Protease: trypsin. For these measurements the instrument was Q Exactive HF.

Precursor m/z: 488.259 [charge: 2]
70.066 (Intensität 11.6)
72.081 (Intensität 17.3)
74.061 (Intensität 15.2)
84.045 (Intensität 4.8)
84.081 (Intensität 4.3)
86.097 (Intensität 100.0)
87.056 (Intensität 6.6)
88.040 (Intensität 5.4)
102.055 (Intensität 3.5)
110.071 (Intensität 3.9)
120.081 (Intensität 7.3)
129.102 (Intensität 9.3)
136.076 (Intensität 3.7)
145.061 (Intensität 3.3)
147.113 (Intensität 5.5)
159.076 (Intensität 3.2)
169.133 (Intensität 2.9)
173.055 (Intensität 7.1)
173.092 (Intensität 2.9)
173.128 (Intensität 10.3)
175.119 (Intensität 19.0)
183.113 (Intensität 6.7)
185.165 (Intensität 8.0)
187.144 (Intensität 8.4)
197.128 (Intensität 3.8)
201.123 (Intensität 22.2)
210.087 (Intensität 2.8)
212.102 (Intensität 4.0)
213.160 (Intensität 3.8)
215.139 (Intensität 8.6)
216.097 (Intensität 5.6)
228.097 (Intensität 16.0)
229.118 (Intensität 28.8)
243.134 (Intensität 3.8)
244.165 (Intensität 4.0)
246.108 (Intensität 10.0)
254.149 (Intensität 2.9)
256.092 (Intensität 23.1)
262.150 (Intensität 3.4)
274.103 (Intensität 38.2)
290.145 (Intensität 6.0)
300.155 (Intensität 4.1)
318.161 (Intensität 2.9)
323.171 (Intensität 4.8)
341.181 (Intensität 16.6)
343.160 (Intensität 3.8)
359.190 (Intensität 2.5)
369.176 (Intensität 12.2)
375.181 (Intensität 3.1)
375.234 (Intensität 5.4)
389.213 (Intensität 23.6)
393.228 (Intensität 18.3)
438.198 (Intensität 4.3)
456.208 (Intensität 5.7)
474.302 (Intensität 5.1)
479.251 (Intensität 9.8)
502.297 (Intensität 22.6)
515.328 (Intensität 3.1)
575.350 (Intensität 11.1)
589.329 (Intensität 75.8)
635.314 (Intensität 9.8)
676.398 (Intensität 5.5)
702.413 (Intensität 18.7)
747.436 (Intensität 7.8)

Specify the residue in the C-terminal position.
R, arginine.

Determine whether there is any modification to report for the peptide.
None to report.

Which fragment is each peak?
- y1, 175.12
- y2, 290.15
- y3, 389.21
- y4, 502.30
- y5, 589.33
- y6, 702.41
- b2, 173.06
- b3, 274.10
- y7-H2O(2+), 393.23
- b3-H2O, 256.09
- b4-H2O, 369.18
- b5-H2O, 456.21
- a1, 88.04
- a2, 145.06
- a3, 246.11
- parent-H2O(2+), 479.25
- int(GT), 159.08
- int(LS-CO), 173.13
- int(LS-H2O), 183.11
- int(IV-CO), 185.17
- int(TL-CO), 187.14
- int(TL-H2O), 197.13
- int(LS), 201.12
- int(IV), 213.16
- int(TL), 215.14
- int(GTLS), 359.19
- Imm-V, 72.08
- Imm-T, 74.06
- Imm-L/I, 86.10

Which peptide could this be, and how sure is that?
DGTLSIVDR (99%)

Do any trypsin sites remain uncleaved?
Missed cleavages: none.